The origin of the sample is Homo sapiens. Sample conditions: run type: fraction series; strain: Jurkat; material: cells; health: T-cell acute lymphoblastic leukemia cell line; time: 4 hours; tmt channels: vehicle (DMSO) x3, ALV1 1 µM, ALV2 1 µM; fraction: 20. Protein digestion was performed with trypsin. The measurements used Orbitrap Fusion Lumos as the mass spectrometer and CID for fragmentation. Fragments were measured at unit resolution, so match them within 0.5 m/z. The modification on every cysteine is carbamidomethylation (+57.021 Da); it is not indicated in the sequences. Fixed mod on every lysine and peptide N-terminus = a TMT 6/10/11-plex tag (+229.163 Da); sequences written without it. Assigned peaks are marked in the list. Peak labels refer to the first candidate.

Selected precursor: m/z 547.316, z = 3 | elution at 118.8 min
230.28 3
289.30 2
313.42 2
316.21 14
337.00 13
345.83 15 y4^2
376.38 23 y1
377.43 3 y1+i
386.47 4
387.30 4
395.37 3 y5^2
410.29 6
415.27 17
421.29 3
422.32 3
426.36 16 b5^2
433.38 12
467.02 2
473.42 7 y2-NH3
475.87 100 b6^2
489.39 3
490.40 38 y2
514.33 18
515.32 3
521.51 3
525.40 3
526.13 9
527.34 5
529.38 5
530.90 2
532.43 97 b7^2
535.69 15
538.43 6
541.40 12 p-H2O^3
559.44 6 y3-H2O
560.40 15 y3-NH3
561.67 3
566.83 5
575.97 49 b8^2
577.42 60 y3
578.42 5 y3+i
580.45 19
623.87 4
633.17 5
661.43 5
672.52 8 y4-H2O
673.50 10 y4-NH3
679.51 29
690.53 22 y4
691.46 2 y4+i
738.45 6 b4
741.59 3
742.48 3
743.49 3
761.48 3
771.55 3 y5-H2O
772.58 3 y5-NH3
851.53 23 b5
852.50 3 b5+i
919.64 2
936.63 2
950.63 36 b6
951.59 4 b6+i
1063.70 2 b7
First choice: SYEELVLSNK (99%)
Chemical formula: C68[13C]8H124N14[15N]2O23
Theoretical neutral mass: 1638.9234 Da
Intensity explained: 70%
Bonds covered: 6 of 9
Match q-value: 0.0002
Protein match: Bromodomain and WD repeat-containing protein 1 (BRWD1, Q9NSI6)
Precursor neutral mass: 1638.926 Da